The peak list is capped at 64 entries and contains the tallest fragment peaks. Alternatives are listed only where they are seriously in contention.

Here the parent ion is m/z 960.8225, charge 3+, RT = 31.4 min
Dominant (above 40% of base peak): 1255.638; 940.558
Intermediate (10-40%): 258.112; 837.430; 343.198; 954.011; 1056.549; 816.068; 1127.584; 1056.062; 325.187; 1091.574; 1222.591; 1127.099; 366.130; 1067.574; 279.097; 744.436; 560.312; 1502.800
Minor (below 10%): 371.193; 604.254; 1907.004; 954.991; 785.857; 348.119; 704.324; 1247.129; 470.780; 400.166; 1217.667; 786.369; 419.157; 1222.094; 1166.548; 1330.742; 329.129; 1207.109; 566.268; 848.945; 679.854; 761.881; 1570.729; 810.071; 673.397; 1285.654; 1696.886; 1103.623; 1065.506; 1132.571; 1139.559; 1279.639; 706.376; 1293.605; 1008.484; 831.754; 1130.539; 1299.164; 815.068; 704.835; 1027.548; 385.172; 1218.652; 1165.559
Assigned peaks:
- y5, 560.312
- y6 +L, 673.397
- y7 +A, 744.436
- y9 +PV, 940.558
- y9^2+, 470.780
- y10 +Y, 1103.623
- y11 +N, 1217.667
- y12 +I, 1330.742
- y14 +GD, 1502.800
- y16 +GH, 1696.886
- y16^2+, 848.945
- y18 +PI, 1907.004
- y18^2+, 954.011
- y19^2+ +F, 1027.548
- y20^2+ +G, 1056.062
- y21^2+ +A, 1091.574
- y22^2+ +A, 1127.099
- y23^2+ +C[Carbamidomethyl], 1207.109
- y24^2+ +P, 1255.638
- b3 +EAG, 258.112
- b4 +L, 371.193
- y24-NH3^2+, 1247.129
- a4, 343.198
- int PC[Carbamidomethyl]A, 329.129
- int PC[Carbamidomethyl]AA, 400.166
- int PC[Carbamidomethyl]AAGF, 604.254
What it could be: {"EAGLPC[Carbamidomethyl]AAGFPIGHGDINYPVALGTQVR": 0.99}
PTMs: carbamidomethylation on C6 | Molecular formula: C128H198N36O38S | Mass error: +2.4 ppm | Explained intensity: 56% | Bonds covered: 17 of 27 | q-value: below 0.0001 | Observed mass: 2879.446 Da

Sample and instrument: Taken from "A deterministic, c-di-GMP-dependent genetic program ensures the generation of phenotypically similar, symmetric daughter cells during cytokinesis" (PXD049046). The analysed material came from Myxococcus xanthus. The peptides come from proteins digested with trypsin. Run on Orbitrap Exploris 480, fragmented with HCD.